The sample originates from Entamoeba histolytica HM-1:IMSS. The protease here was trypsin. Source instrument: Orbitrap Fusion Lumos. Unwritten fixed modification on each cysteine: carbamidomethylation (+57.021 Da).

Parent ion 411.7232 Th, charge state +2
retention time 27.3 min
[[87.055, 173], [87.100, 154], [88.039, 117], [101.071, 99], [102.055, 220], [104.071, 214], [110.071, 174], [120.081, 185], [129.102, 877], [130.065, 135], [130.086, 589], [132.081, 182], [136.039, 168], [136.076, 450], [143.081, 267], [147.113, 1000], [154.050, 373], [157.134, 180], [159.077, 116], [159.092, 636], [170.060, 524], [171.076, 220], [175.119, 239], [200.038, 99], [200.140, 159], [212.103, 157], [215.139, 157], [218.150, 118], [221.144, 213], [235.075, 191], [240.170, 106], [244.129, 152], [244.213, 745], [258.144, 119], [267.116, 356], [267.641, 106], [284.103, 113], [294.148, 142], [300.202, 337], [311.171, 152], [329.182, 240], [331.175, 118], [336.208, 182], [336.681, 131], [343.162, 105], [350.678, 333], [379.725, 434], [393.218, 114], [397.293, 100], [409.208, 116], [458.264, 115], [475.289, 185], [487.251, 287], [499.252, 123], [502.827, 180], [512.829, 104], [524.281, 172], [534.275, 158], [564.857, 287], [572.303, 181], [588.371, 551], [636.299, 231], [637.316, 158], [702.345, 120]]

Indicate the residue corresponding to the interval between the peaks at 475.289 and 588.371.
Here the gap is 113.082, a match for leucine or isoleucine (L/I) with its residue mass of 113.084.

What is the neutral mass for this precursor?
Mass (neutral) 821.432 Da, computed as (m/z − 1.00728) × 2.

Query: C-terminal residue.
Lysine (K).

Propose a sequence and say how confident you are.
SM(+15.99)LNTIK
Match probability: 95%
Next best: -

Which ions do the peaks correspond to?
87.055 = imm N; 129.102 = y(1)-18; 130.086 = y(1)-17; 147.113 = y(1); 171.076 = b(2)-64; 235.075 = b(2); 379.725 = precursor-64^2; 458.264 = y(4)-17; 475.289 = y(4); 499.252 = b(5)-64; 588.371 = y(5)

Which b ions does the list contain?
b2.